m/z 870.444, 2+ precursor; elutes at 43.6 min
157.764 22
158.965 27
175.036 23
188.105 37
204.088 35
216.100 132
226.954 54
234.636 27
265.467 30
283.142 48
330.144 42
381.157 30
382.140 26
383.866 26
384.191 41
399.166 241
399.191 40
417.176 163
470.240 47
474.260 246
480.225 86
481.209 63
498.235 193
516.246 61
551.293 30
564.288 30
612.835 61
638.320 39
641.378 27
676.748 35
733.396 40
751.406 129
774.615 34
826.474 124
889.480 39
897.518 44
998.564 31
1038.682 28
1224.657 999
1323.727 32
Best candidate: NTNSVPETAPAAIPETK
Certainty: 99%
Formula: C74H122N20O28; Theoretical neutral mass: 1738.8737 Da; Bonds covered: 8 of 16; Protein: Double-stranded RNA-specific adenosine deaminase (ADAR, P55265); Location: 368-384; Organism: Homo sapiens; Measured neutral mass: 1738.873 Da; Order not fixed by the main ion series: N1-T2, P6-E7, P10-I13, P14-K17
Fragment annotation:
  474.260 y4
  826.474 y8
  897.518 y9
  998.564 y10
  1224.657 y12
  612.835 y12^2+
  1323.727 y13
  216.100 b2
  330.144 b3
  417.176 b4
  516.246 b5
  399.166 b4-H2O
  498.235 b5-H2O
  188.105 a2
  399.191 int(PETA)

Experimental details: Organism of origin: Homo sapiens. Conditions of this sample: strain: HEK293T; material: cells. Protease: trypsin. Instrument = Orbitrap Fusion Lumos.